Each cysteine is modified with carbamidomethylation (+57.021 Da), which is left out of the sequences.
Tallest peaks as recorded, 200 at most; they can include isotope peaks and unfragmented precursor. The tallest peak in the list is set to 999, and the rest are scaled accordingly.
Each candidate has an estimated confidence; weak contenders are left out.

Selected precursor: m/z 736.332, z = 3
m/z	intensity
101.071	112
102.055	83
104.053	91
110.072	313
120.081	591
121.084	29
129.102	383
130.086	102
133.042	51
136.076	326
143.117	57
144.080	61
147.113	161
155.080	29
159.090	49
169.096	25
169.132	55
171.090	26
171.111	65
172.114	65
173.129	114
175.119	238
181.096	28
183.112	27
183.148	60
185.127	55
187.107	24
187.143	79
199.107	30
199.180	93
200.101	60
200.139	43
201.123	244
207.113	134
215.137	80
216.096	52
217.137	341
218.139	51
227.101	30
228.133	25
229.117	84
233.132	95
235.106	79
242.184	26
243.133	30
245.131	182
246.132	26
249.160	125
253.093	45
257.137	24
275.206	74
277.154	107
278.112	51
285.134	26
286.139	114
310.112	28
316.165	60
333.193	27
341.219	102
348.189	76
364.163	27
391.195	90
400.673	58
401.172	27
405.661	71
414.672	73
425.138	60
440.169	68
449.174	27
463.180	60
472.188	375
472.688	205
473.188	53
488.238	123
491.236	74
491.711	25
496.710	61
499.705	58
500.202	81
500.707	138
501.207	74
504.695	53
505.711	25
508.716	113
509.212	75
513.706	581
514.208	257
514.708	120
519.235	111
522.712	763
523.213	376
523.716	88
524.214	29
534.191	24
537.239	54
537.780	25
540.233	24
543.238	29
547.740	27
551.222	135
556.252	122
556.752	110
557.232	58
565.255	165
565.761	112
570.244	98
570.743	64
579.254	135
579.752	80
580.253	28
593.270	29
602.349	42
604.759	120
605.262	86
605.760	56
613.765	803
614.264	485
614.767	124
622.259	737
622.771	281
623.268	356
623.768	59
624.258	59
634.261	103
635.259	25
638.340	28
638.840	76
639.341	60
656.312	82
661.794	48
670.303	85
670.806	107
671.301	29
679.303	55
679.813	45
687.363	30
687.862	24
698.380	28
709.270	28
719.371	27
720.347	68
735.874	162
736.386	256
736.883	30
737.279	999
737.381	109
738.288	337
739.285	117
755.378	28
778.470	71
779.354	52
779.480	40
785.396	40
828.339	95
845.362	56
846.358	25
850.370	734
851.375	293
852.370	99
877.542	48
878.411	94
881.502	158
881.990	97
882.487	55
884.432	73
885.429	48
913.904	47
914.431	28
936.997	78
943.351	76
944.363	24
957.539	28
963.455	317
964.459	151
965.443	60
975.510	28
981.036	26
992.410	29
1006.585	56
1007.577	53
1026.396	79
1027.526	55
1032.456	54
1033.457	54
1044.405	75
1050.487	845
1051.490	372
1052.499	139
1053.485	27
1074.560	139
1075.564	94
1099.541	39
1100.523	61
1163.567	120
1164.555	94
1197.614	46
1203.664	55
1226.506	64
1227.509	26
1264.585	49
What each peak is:
175.119 → y(1)
391.195 → y(3)
551.222 → y(4)
622.259 → y(5)
850.370 → y(7)
963.455 → y(8)
1050.487 → y(9)
1163.567 → y(10)
235.106 → b(2)
519.235 → b(4)
634.261 → b(5)
828.339 → b(7)
414.672 → b(7)++
472.188 → b(8)++
1044.405 → b(9)
522.712 → b(9)++
579.254 → b(10)++
622.771 → b(11)++
679.303 → b(12)++
534.191 → y(4)-NH3
364.163 → b(3)-H2O
463.180 → b(8)-H2O++
1026.396 → b(9)-H2O
513.706 → b(9)-H2O++
570.244 → b(10)-H2O++
1226.506 → b(11)-H2O
613.765 → b(11)-H2O++
670.303 → b(12)-H2O++
670.806 → b(12)-NH3++
207.113 → a(2)
491.236 → a(4)
173.129 → IS-CO internal
183.112 → IS-H2O internal
187.143 → TI-CO internal
201.123 → IS internal
215.137 → TI internal
229.117 → ID internal
253.093 → HN(+0.98) internal
257.137 → FH-CO internal
285.134 → FH internal
310.112 → HN(+0.98)G internal
425.138 → N(+0.98)GHD internal
102.055 → imm E
110.072 → imm H
120.081 → imm F
133.042 → imm C(cam)
121.084 → imm F iso1
472.688 → b(8)++ iso1
473.188 → b(8)++ iso2
514.208 → b(9)-H2O++ iso1
514.708 → b(9)-H2O++ iso2
523.213 → b(9)++ iso1
523.716 → b(9)++ iso2
524.214 → b(9)++ iso3
570.743 → b(10)-H2O++ iso1
579.752 → b(10)++ iso1
580.253 → b(10)++ iso2
614.264 → b(11)-H2O++ iso1
614.767 → b(11)-H2O++ iso2
623.268 → b(11)++ iso1
623.768 → b(11)++ iso2
635.259 → b(5) iso1
671.301 → b(12)-NH3++ iso1
851.375 → y(7) iso1
964.459 → y(8) iso1
1051.490 → y(9) iso1
1052.499 → y(9) iso2
1227.509 → b(11)-H2O iso1
Leading candidate: FSFHN(+0.98)GHDTISLIDACSER
Est. probability: 99%
Matched intensity: 55%
Bond coverage: 13 of 18
Protein match: Tripartite motif-containing protein 42 (TRIM42, Q8IWZ5)
Taxon: Homo sapiens

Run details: The sample analysed here came from Homo sapiens. Conditions of this sample: material: ejaculated spermatozoa. For digestion, trypsin was used. Precursor fragmentation: HCD.